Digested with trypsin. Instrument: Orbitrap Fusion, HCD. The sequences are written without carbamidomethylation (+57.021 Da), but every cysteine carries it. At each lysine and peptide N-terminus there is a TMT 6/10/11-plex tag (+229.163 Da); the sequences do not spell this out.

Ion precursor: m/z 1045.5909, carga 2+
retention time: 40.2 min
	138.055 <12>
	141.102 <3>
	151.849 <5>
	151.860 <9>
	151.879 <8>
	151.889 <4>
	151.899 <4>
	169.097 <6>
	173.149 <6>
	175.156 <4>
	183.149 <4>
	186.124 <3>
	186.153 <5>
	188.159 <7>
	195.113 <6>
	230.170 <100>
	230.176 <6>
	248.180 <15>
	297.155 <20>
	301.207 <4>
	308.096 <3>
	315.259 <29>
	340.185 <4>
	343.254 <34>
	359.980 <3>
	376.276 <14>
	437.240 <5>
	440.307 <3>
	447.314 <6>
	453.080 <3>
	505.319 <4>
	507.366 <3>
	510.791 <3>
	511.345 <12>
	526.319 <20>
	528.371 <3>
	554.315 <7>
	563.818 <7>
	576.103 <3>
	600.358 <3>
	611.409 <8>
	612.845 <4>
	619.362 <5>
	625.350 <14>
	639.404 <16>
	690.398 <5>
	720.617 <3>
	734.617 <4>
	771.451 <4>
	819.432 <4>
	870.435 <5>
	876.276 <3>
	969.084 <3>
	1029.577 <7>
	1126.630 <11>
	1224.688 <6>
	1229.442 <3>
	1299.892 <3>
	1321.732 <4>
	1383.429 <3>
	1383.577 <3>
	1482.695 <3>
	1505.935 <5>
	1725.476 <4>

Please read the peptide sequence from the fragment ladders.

Precursor neutral mass is 2089.167 Da (m/z 1045.5909, charge state 2+).

Stepping through the y ions from the C-terminus, beginning from water plus a proton (19.018):
y1 376.276: +357.258 = K(+229.16)
y2 505.319: +129.043 = E
y3 619.362: +114.043 = N
y4 690.398: +71.036 = A
y ion 1029.577: +339.179 = an open gap
y ion 1126.630: +97.053 = P
Last y -> MH+ (whole peptide): 963.54 = an open gap

b ladder (N-terminus first), start = proton (1.007):
b1 343.254: +342.247 = L/I with the terminal +229.16
b2 440.307: +97.053 = P
b3 511.345: +71.038 = A
b4 639.404: +128.059 = Q

From b 639.404, y 1126.630 and the neutral mass: 325.15 = an open gap

What the steps support is LPAQ[gap 325.15]P[gap 339.179]ANEK; they leave the rest open. Any L could be I.

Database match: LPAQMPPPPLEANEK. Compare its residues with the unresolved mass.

325.15 Da is MPP, whose residues add up to 325.146.
339.179 Da is PLE, whose residues add up to 339.179.
Calculated mass 2089.165 Da; observed 2089.167 Da.

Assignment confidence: confident, 99%
Fragment assignments:
376.276  y1+
505.319  y2+
619.362  y3+
690.398  y4+
1029.577  y7+
1126.630  y8+
563.818  y8++
343.254  b1+
440.307  b2+
511.345  b3+
639.404  b4+
315.259  a1+
611.409  a4+
297.155  int(PAQ)
340.185  int(PLE)
437.240  int(PPLE)
230.170  intact tag